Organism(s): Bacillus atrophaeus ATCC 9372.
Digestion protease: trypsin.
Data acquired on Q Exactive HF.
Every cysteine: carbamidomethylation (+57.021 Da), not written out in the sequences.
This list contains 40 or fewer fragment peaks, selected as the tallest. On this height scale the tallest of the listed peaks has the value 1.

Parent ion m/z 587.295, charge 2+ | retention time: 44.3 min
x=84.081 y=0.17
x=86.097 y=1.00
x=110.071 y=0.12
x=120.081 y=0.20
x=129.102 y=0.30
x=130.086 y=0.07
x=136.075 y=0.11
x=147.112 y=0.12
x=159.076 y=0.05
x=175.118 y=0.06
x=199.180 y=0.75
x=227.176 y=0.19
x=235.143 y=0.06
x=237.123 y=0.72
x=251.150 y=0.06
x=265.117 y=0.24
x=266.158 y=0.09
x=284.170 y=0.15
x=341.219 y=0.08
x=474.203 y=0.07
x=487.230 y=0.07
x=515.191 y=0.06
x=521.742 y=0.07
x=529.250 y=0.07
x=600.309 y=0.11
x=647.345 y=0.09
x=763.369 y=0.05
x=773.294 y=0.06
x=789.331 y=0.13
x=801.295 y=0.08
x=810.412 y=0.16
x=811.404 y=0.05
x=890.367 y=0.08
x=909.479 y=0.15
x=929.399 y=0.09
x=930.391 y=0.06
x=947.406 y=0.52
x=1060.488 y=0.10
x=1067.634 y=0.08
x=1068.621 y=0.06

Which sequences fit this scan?
LLGTMENMHK
How sure: fairly confident, 90%

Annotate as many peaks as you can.
y1+ 147.112, y2+ 284.170, y4+ 529.250, y6+ 789.331, y8+ 947.406, y8++ 474.203, y9+ 1060.488, b2+ 227.176, y1-H2O+ 129.102, y1-NH3+ 130.086, y2-H2O+ 266.158, y8-H2O+ 929.399, y8-NH3+ 930.391, y9-H2O++ 521.742, a2+ 199.180, internal-GT 159.076, imm K-NH3 84.081, imm L/I 86.097, imm H 110.071

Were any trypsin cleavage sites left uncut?
No.

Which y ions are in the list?
y1, y2, y4, y6, y8 and y9.

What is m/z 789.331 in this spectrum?
m/z 789.331: y6+, the last 6 residues (MENMHK), charge 1+.

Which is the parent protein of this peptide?
Aspartate ammonia-lyase (BATR1942_10070, A0ABM5LYH3), residues 163 to 172.